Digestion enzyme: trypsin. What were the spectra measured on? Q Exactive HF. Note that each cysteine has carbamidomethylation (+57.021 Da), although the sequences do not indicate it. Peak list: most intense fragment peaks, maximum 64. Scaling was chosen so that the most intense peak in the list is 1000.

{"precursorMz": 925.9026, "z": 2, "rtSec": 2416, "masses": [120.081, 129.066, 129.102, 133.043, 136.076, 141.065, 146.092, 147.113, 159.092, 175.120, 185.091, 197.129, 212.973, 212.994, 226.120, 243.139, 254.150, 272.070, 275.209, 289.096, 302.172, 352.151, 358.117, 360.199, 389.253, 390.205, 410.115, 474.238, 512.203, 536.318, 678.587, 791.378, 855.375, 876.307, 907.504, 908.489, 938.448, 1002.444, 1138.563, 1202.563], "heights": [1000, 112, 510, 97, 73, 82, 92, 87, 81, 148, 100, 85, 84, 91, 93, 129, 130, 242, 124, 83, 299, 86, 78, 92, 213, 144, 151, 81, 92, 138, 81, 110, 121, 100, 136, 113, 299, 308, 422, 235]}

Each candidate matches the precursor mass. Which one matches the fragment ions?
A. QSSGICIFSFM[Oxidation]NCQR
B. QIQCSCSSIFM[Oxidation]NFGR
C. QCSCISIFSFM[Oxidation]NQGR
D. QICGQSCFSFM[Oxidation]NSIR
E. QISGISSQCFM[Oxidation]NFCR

C. Ion matches (b and y): 1 for A, 1 for B, 7 for C, 1 for D and 1 for E.

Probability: 99%
Annotated peaks: 120.081 [F immonium] | 1138.563 [y(10)-CH4SO] | 1002.444 [y(8)] | 938.448 [y(8)-CH4SO] | 272.070 [b(2)-NH3] | 1202.563 [y(10)] | 175.120 [y(1)] | 855.375 [y(7)] | 791.378 [y(7)-CH4SO] | 133.043 [C(cam) immonium] | 360.199 [y(3)] | 289.096 [b(2)] | 474.238 [y(4)] | 358.117 [b(3)-H2O]